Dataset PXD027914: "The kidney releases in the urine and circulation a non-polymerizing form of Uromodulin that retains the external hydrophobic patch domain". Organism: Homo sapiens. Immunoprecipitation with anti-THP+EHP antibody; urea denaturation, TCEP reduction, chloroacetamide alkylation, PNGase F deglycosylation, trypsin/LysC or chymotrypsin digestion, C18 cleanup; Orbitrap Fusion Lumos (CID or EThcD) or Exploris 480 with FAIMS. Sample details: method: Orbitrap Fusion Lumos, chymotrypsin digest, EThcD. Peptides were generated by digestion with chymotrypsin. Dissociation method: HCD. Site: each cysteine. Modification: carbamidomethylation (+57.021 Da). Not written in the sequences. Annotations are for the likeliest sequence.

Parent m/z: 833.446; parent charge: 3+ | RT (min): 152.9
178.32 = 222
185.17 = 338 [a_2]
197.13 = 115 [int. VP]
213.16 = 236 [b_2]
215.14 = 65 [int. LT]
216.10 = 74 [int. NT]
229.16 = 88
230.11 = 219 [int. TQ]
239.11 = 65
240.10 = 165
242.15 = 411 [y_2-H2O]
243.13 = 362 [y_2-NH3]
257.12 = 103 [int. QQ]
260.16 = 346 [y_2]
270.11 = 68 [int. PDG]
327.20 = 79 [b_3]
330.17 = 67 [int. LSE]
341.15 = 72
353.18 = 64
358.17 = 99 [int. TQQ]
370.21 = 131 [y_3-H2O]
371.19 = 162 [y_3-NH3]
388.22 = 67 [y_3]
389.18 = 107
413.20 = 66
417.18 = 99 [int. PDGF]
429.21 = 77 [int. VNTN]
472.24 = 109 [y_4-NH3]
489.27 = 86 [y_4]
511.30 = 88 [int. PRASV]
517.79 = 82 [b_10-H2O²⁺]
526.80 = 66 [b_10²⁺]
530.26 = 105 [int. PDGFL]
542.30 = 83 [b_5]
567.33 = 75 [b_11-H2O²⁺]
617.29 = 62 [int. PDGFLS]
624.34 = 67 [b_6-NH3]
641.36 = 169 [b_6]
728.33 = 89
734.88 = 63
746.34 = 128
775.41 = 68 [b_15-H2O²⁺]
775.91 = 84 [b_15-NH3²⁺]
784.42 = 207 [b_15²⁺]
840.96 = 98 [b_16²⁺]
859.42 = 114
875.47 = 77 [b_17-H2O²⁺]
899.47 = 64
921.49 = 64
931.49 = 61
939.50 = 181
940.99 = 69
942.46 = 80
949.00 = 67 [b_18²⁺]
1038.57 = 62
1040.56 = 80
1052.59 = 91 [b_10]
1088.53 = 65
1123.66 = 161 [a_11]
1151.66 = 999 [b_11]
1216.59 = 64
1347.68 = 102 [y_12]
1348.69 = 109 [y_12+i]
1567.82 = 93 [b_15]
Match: IVNTNVPRASVPDGFLSELTQQL (0.99)
PTMs: none
Chemical formula: C110H180N30O36
Theoretical neutral mass: 2497.3177 Da
Explained intensity: 75%
Protein: Macrophage migration inhibitory factor (MIF, P14174)
Residues: 5-27
Protein's organism: Homo sapiens
Measured neutral mass: 2497.316 Da